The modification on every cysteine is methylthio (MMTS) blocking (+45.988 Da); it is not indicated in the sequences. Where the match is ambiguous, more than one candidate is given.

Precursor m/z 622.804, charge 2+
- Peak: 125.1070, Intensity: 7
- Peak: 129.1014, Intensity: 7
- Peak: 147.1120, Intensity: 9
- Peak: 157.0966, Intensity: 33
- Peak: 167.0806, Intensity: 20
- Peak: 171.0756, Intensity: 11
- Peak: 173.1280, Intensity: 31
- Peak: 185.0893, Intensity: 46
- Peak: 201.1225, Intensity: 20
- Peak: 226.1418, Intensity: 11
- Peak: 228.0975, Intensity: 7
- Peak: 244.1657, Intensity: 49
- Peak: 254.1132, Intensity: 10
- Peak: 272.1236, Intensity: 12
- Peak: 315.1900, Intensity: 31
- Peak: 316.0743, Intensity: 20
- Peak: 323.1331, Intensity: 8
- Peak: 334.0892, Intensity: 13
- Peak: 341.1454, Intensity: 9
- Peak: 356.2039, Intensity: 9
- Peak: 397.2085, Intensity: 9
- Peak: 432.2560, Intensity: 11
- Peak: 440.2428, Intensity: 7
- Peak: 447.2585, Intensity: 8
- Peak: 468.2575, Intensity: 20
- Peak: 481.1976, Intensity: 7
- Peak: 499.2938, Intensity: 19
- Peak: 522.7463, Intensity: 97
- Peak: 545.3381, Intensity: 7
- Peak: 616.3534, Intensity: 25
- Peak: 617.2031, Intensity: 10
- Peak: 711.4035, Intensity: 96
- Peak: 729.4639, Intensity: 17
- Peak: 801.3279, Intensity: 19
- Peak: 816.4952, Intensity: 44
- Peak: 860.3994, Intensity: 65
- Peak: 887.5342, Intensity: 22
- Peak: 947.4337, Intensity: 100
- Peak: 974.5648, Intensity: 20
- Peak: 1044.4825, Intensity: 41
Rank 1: LSPSCPDALAPK, almost certain
Formula: C53H89N13O17S2; Calculated monoisotopic mass: 1243.5941 Da; Bond coverage: 6 of 11; Neutral mass: 1243.593 Da; Stretches of unproven order: L1-S2, P6-A10
Annotated peaks:
129.1014,y1-H2O+
147.1120,y1+
173.1280,a2+
201.1225,b2+
244.1657,y2+
254.1132,int(SPS-H2O)
272.1236,int(SPS)
334.0892,int(PSC)
356.2039,y7++
397.2085,int(PDAL)
522.7463,y10++
617.2031,int(PSCPDA)
711.4035,y7+
860.3994,y8+
947.4337,y9+
1044.4825,y10+

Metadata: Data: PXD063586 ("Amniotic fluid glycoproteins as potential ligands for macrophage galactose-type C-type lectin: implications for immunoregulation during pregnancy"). This one is from Homo sapiens. Sample conditions: material: amniotic fluid. Peptides were produced with trypsin as the protease. Spectrometer: Orbitrap Exploris 480.